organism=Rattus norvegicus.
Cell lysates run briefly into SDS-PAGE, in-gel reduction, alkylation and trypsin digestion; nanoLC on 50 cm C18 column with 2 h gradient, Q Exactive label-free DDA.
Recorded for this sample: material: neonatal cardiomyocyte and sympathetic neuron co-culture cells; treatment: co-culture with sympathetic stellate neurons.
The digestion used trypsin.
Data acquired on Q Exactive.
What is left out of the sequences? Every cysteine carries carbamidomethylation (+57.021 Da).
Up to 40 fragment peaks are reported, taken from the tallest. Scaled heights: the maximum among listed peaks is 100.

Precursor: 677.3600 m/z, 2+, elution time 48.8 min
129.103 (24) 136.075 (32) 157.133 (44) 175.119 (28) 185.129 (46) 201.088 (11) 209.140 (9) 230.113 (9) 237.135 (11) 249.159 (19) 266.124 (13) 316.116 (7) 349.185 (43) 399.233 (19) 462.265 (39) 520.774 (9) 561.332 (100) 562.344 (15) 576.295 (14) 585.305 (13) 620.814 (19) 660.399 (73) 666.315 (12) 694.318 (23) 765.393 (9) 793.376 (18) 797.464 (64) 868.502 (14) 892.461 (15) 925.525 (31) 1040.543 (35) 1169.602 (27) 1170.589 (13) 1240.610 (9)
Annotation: 175.119 [y1]; 349.185 [y3]; 462.265 [y4]; 561.332 [y5]; 660.399 [y6]; 797.464 [y7]; 399.233 [y7²⁺]; 868.502 [y8]; 925.525 [y9]; 1040.543 [y10]; 520.774 [y10²⁺]; 1169.602 [y11]; 585.305 [y11²⁺]; 1240.610 [y12]; 620.814 [y12²⁺]; 185.129 [b2]; 694.318 [b7]; 793.376 [b8]; 892.461 [b9]; 576.295 [y11-H2O²⁺]; 157.133 [a2]; 666.315 [a7]; 765.393 [a8]; 201.088 [int. AE]; 209.140 [int. HV-CO]; 237.135 [int. HV]; 266.124 [int. GAH]; 316.116 [int. AED]
Candidate sequences: {"LAEDGAHVVISSR": "very high"}
Precursor error: +0.5 ppm; Share of listed intensity explained: 87%; Bond coverage: 11 of 12; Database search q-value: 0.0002